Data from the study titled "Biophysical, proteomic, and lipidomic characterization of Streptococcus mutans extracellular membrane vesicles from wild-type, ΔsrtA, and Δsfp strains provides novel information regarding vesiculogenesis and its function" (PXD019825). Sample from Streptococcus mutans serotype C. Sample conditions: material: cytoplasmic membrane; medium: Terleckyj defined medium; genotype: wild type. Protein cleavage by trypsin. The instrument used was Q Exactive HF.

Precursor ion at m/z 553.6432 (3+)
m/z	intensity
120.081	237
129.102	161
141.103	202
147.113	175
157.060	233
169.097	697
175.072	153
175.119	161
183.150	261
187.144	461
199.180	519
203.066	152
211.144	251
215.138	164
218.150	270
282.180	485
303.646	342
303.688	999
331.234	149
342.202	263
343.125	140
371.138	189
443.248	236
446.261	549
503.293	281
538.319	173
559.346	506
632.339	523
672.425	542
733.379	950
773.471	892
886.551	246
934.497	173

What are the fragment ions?
y1 147.113, y2 218.150, y3 331.234, y4 446.261, y5 559.346, y6 672.425, y7 773.471, y8 886.551, b2 203.066, y1-H2O 129.102, a2 175.072, internal-PAI 282.180, internal-IID 342.202, internal-TIID 443.248

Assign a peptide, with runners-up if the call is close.
- SDMSAPAILTIIDLAK 90%